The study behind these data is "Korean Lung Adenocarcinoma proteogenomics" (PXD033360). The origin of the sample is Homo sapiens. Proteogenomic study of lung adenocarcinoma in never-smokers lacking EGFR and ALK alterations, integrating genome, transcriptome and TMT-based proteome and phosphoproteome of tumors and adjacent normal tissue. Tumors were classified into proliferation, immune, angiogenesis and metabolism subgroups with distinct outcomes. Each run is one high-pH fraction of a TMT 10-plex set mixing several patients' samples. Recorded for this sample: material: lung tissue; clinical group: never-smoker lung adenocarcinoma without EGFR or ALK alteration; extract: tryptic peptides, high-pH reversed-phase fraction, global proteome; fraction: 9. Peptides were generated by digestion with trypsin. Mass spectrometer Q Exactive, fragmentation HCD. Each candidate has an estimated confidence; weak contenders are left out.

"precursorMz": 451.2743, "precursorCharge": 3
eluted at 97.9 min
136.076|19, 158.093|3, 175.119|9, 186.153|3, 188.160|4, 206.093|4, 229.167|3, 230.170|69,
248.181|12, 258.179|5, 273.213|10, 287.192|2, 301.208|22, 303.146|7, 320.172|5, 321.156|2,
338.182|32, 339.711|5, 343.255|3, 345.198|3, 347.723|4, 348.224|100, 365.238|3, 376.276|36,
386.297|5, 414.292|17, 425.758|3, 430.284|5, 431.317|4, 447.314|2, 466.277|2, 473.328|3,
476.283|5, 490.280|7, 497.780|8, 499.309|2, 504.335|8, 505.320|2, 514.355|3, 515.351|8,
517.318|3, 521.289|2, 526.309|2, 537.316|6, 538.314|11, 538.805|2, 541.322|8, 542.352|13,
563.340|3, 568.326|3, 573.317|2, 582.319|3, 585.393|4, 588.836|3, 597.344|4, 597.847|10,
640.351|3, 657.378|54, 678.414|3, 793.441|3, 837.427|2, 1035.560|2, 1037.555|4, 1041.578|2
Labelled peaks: 376.28 -> y1 | 348.22 -> y3^2 | 526.31 -> y6^2 | 301.21 -> b1 | 414.29 -> b2 | 542.35 -> b3 | 657.38 -> b4 | 515.35 -> y2-NH3 | 258.18 -> y2-NH3^2 | 678.41 -> y3-NH3 | 339.71 -> y3-NH3^2 | 793.44 -> y4-NH3 | 640.35 -> b4-NH3 | 273.21 -> a1 | 386.30 -> a2 | 514.36 -> a3 | 320.17 -> int. YR | 136.08 -> immonium Y | 230.17 -> tag ion
Best match: [TMT6plex]-ALQDYRK[TMT6plex] (confidence 0.95)
Calculated mass: 1350.8025 Da | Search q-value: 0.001 | Source protein: 26S proteasome regulatory subunit 10B (PSMC6, P62333) | Protein positions: 8-14 | Species: Homo sapiens | Neutral mass: 1350.801 Da | Order not shown by the fragments: Y5-R6